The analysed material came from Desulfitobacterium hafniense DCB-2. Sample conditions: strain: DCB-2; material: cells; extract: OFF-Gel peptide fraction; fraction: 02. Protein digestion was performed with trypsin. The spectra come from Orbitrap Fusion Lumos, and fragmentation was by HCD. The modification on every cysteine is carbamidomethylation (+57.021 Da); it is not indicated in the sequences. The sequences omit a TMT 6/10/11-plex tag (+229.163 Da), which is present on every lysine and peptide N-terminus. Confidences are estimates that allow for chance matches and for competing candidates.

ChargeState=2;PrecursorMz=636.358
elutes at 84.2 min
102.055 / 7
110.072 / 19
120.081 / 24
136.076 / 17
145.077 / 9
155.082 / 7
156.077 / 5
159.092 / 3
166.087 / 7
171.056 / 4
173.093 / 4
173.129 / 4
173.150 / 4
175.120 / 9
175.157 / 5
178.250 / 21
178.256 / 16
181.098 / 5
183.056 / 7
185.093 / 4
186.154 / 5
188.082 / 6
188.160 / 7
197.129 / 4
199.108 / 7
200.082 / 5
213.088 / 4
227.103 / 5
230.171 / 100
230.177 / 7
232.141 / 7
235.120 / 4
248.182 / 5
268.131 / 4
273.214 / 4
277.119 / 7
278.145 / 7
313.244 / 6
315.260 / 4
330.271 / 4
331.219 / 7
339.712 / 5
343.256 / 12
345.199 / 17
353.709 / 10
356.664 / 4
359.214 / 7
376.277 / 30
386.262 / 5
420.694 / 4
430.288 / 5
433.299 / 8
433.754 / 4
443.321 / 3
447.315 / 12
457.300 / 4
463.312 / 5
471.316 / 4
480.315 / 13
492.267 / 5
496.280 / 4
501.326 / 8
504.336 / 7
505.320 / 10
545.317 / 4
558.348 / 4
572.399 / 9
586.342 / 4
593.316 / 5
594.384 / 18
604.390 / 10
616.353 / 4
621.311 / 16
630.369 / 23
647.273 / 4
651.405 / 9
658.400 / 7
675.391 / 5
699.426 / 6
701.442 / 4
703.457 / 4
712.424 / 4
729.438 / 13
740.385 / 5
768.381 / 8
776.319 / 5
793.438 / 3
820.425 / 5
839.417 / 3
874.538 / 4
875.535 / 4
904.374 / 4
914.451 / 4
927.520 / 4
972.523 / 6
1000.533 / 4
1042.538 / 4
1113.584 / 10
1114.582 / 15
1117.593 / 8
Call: DFEFAGK
Probability: 0.99
Could also be: none in contention
Molecular formula: C54[13C]8H92N10[15N]2O16
Calculated monoisotopic mass: 1270.6963 Da
Backbone bonds with an ion: 6 of 6
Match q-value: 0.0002
Protein's organism: Desulfitobacterium hafniense
Precursor neutral mass: 1270.701 Da
Residues whose order the peaks leave open: none
Fragment matches:
mz,ion
102.055,immonium E
120.081,immonium F
230.171,intact tag
345.199,b1
376.277,y1
433.299,y2
492.267,b2
504.336,y3
593.316,a3
621.311,b3
651.405,y4
740.385,a4
768.381,b4
839.417,b5
927.520,y6